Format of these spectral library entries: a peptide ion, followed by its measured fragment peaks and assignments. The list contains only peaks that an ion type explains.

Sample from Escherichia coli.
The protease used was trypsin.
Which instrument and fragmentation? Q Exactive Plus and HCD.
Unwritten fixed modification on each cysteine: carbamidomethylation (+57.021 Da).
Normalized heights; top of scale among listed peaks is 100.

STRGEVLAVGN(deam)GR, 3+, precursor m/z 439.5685
[814.441,50] b8;
[786.442,6] y8;
[743.403,30] b7;
[630.316,52] b6;
[602.326,75] a6;
[574.292,43] y6;
[531.251,26] b5;
[503.259,51] y5;
[404.188,100] y4;
[398.719,7] b8-H2O++;
[387.162,6] y4-NH3;
[347.168,16] y3;
[232.140,61] y2;
[193.097,37] b4-NH3++;
[175.119,64] y1;
[158.092,42] y1-NH3;
[112.087,6] immonium R-NH3;
[102.055,8] immonium E
Certainty: 0.99